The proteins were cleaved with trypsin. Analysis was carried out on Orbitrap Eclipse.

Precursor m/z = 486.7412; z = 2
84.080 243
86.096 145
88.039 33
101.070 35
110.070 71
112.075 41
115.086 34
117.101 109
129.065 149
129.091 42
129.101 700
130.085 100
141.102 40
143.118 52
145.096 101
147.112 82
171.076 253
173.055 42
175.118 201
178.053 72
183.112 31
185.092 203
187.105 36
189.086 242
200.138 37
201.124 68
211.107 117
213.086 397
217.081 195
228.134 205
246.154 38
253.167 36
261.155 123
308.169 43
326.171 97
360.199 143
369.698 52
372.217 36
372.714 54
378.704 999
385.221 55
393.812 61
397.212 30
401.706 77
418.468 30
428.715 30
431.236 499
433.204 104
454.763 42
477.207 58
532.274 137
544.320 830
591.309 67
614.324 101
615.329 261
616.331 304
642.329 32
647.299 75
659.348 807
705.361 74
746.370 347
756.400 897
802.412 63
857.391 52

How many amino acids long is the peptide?
9 residues in total.

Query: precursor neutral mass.
Neutral mass: 971.468 Da; formula: (m/z − 1.00728) × 2.

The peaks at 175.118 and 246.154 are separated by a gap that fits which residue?
The residue mass of alanine (A) is 71.037, which matches the gap of 71.036.

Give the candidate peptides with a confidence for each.
TDPDLANAR (99%)

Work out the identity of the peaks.
378.704 y7++, 756.400 y7, 544.320 y5, 659.348 y6, 431.236 y4, 213.086 internal DP, 189.086 a2, 185.092 internal DP-CO, 175.118 y1, 217.081 b2, 86.096 imm L/I, 360.199 y3, 326.171 internal PDL, 369.698 y7-H2O++, 246.154 y2, 88.039 imm D
Probable second peptide in the scan: VQVDVGDNK/2 at m/z 487.25, with 147.112 y1, 228.134 b2, 261.155 y2, 433.204 y4, 532.274 y5, 647.299 y6, 746.370 y7